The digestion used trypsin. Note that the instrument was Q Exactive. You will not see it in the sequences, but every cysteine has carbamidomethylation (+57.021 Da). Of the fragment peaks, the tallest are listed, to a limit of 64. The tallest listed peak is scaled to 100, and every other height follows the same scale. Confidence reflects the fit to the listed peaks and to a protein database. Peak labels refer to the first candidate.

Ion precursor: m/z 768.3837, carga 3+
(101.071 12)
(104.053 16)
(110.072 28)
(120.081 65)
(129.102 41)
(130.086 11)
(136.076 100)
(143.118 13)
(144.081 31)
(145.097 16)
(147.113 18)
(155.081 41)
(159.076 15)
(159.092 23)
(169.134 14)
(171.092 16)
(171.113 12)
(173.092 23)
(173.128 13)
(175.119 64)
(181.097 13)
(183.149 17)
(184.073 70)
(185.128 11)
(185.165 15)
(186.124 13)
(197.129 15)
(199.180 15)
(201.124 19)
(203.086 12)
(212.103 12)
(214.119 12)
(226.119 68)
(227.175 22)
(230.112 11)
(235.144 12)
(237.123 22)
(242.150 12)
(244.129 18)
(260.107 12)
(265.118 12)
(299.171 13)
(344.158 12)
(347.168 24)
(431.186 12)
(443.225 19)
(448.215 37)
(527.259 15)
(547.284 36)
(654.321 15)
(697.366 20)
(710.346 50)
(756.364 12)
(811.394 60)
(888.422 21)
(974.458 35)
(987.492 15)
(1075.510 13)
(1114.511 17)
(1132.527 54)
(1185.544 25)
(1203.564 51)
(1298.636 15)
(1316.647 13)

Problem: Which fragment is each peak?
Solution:
104.053: imm. M
136.076: imm. Y
143.118: int. GL-CO
145.097: a2
155.081: b2-H2O
159.076: int. SA
171.113: int. GL
173.092: b2
173.128: int. LS-CO
175.119: y1
185.128: int. IA
186.124: int. NV-CO
201.124: int. LS
203.086: int. AM
212.103: int. SAA-H2O
214.119: int. NV
226.119: b3-H2O
230.112: int. SAA
237.123: int. TY-CO
242.150: int. IAG
244.129: b3
260.107: int. AMG
265.118: int. TY
344.158: int. SAAN
347.168: y3
431.186: y4-NH3
448.215: y4
527.259: b6-H2O
547.284: y5
710.346: y6
756.364: b9-H2O
811.394: y7
888.422: b10
974.458: y8
987.492: b11
1075.510: y9
1114.511: y10-H2O
1132.527: y10
1185.544: y11-H2O
1203.564: y11
1298.636: y12-H2O
1316.647: y12

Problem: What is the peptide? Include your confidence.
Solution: ATAMGLSAANVIAGTYTYVTGDR
Chance of being right: 0.99
Lower-ranked matches: none

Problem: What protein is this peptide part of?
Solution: Uncharacterized protein (NCU03334, Q1K533), residues 100 to 122.